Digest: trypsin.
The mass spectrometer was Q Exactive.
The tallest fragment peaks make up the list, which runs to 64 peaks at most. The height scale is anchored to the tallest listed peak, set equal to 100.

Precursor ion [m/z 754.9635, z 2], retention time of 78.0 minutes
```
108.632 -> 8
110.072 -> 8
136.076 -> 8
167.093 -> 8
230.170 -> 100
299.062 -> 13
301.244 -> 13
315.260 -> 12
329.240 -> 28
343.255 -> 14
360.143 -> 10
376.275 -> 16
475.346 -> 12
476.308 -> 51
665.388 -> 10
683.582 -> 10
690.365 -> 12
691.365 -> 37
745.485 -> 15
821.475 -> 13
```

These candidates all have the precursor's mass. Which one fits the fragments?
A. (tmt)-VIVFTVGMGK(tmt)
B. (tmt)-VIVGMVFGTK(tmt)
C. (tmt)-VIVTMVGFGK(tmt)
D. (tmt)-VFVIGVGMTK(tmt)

D
Matched b and y ion counts: 3 for A, 2 for B, 2 for C and 6 for D.

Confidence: secure
Fragment assignments: 230.170 -> whole tag | 476.308 -> b2 | 329.240 -> b1 | 376.275 -> y1 | 745.485 -> b5 | 301.244 -> a1 | 821.475 -> y6 | 665.388 -> y4